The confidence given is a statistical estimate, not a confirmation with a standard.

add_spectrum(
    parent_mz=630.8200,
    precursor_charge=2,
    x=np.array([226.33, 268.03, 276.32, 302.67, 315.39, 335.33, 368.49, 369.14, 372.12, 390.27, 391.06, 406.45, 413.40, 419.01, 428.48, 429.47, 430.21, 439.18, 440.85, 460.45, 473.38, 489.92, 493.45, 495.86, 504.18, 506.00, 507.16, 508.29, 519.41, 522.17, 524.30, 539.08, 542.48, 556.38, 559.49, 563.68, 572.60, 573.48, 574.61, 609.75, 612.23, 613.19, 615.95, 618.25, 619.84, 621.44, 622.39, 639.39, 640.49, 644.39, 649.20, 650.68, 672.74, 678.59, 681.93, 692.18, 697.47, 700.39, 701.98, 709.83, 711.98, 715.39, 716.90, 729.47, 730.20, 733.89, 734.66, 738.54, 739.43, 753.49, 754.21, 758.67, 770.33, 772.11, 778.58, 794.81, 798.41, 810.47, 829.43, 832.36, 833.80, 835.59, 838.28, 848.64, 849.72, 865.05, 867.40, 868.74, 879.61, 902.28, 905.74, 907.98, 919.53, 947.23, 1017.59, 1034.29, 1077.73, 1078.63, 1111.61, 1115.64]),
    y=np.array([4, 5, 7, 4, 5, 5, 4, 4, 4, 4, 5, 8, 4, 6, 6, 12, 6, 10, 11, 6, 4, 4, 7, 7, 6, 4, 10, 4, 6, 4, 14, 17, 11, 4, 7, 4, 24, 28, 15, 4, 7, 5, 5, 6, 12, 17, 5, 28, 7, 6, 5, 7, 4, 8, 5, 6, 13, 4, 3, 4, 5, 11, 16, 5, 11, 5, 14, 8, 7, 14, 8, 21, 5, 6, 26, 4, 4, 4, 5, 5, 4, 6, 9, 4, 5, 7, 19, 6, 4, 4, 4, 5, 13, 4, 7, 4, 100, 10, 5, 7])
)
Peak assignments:
315.39,y3+ +APK
429.47,y5+ +GG
542.48,y6+ +L
639.39,y7+ +P
753.49,y8+ +N
810.47,y9+ +G
867.40,y10+ +G
832.36,b8+
1017.59,b11+ +GGA
524.30,b6-H3PO4+
621.44,b7-H3PO4+
734.66,b8-H3PO4+
848.64,b10-H3PO4+
919.53,b11-H3PO4+
640.49,y7+ iso1
Sequences that fit:
- LS[+79.9663]LGGNPLGGAPK (confidence 0.99)
Modified residues: phosphorylation on S2
Chemical formula: C52H90N15O19P
Precursor mass error: -1.6 ppm
Intensity explained: 20%
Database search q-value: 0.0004
Observed mass: 1259.625 Da

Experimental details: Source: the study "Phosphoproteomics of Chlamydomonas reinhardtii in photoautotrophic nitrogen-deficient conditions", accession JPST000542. The study asks which phosphorylation events depend on the kinase TAR1 in Chlamydomonas reinhardtii under photoautotrophic nitrogen-deficient conditions with air containing 5% CO2. Wild type, the tar1-1 mutant and a third line (C1, probably a complemented line) were sampled at 0, 0.5 and 6 h, with four replicates each, for phosphoproteomics. Recorded for this sample: organism: Chlamydomonas reinhardtii; material: cells; medium: photoautotrophic, nitrogen-deficient, air with 5% CO2. The digestion used trypsin. Analysis was carried out on LTQ Orbitrap. MS2 resolution: low (0.5 m/z tolerance).